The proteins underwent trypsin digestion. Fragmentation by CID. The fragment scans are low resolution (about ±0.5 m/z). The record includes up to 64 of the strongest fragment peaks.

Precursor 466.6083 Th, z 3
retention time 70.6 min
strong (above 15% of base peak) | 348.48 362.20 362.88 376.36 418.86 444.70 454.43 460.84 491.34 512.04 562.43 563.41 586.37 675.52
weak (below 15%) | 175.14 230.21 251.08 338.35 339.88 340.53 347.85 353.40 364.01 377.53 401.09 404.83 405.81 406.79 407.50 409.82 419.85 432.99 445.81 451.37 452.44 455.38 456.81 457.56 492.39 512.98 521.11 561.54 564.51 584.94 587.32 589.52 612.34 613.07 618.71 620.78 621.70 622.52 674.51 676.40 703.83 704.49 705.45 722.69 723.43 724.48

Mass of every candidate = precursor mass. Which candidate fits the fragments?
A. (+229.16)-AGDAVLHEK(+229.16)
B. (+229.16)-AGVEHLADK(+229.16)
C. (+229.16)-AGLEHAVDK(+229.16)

The answer is B. Series b and y, matched ions: 3 for A, 14 for B and 6 for C.

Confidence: secure
Fragment assignments: 338.35 is y4²⁺, 362.20 is b5²⁺, 376.36 is y1, 377.53 is y1+i, 406.79 is y5²⁺, 409.82 is b6-H2O²⁺, 418.86 is b6²⁺, 454.43 is b7²⁺, 460.84 is prec-H2O³⁺, 491.34 is y2, 492.39 is y2+i, 512.04 is b8²⁺ or y7-H2O²⁺, 562.43 is y3, 563.41 is y3+i, 586.37 is b4, 587.32 is b4+i, 675.52 is y4, 676.40 is y4+i, 723.43 is b5, 724.48 is b5+i